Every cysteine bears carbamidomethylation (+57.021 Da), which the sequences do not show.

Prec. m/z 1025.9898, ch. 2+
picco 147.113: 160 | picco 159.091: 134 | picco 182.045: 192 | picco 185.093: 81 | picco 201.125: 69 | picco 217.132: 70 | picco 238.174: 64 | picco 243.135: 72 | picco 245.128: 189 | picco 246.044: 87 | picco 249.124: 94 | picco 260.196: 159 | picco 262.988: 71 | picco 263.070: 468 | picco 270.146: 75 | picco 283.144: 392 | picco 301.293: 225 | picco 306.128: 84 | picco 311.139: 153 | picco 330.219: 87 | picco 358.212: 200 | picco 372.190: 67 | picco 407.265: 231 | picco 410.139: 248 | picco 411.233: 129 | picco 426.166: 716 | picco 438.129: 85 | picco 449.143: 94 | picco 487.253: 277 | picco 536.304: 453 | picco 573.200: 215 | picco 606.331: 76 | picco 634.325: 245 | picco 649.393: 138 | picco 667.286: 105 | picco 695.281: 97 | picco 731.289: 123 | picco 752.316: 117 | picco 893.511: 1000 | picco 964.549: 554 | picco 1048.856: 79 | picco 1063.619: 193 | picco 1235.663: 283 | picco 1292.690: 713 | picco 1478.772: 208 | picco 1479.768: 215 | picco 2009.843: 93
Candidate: YFDM[+15.9949]WGGDVAPFIEFLK, probability 0.99
Monoisotopic mass: 2049.9546 Da; Cleavages seen: 13 of 16; Protein match: Protein FAM3C (FAM3C, Q92520); Position in protein: 121-137; Precursor neutral mass: 2049.965 Da; Order taken from the database: Y1-F2, G7-D8, P11-F12
Interpreted peaks: y1 at 147.113, y2 at 260.196, y3 at 407.265, y4 at 536.304, y5 at 649.393, y7 at 893.511, y8 at 964.549, y9 at 1063.619, y11 at 1235.663, y12 at 1292.690, y13 at 1478.772, b2 at 311.139, b3 at 426.166, b4 at 573.200, b5-CH4SO at 695.281, a2 at 283.144, internal PF-CO at 217.132, internal IE at 243.135, internal PF at 245.128, internal DM[+15.9949] at 263.070, internal PFI at 358.212, internal FDM[+15.9949] at 410.139, internal PFIE at 487.253, internal PFIEF at 634.325, immonium W at 159.091, y13 13C at 1479.768

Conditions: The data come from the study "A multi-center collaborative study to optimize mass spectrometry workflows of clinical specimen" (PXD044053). The analysed material came from Homo sapiens. Protease for the digest: trypsin. Spectra were acquired by HCD fragmentation.